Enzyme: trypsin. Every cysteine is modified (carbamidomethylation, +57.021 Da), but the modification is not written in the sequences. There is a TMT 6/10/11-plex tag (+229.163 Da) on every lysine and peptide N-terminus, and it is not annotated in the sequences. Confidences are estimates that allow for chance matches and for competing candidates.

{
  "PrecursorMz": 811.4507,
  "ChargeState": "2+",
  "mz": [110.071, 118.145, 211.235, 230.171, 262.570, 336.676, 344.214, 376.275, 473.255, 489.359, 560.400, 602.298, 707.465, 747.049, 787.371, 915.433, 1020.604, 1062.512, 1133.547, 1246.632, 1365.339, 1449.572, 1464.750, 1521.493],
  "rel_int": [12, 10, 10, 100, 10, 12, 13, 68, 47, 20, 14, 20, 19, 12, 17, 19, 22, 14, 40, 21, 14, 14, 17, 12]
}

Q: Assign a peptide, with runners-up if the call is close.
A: NEEGQQFALK (near certain, 99%)

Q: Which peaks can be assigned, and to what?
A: 230.17 cleaved tag | 376.28 y1+ | 473.26 b2+ | 1133.55 b8+ | 1020.60 y7+ | 1246.63 b9+ | 489.36 y2+ | 602.30 b3+ | 915.43 b6+ | 707.47 y4+ | 787.37 b5+ | 560.40 y3+ | 1062.51 b7+ | 344.21 b1+

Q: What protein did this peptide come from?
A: Serine/threonine-protein kinase RIO2 (RIOK2, Q9BVS4), residues 114 to 123.

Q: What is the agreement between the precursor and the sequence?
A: A theoretical m/z of 811.4511 puts the error at -0.5 ppm.

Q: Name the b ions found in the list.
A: b1, b2, b3, b5, b6, b7, b8 and b9.